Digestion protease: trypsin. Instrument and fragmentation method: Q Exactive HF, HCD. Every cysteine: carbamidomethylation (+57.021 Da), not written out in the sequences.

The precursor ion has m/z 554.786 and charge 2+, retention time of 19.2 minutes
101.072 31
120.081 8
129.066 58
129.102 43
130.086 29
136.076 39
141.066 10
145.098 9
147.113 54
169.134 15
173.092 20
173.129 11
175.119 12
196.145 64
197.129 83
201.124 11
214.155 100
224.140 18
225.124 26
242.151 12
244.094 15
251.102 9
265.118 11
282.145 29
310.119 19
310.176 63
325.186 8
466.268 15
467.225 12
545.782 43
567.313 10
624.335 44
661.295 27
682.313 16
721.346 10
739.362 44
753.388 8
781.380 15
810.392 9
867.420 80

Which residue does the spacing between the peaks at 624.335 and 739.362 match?
The interval measures 115.027 and matches aspartate (D), residue mass 115.027.

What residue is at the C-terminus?
Lysine (K)

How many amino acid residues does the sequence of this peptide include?
Length: 11 residues.

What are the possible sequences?
QIGADGTGVYK, probability 99%

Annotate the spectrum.
147.113 y1 +K; 310.176 y2 +Y; 466.268 y4 +GV; 567.313 y5 +T; 624.335 y6 +G; 739.362 y7 +D; 810.392 y8 +A; 867.420 y9 +G; 242.151 b2 +QI; 129.102 y1-H2O; 130.086 y1-NH3; 721.346 y7-H2O; 224.140 b2-H2O; 225.124 b2-NH3; 282.145 b3-NH3; 467.225 b5-H2O; 682.313 b8-H2O; 781.380 b9-H2O; 101.072 a1; 214.155 a2; 545.782 p-H2O²⁺; 129.066 int(GA); 244.094 int(GAD); 136.076 imm. Y

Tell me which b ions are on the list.
b2.

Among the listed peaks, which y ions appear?
y1, y2, y4, y5, y6, y7, y8 and y9.

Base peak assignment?
The ion at m/z 214.155 is a2, corresponding to the first 2 residues (QI), charge 1+, minus CO.

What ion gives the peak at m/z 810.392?
m/z 810.392 is assigned as y8, that is, the last 8 residues (ADGTGVYK), charge 1+.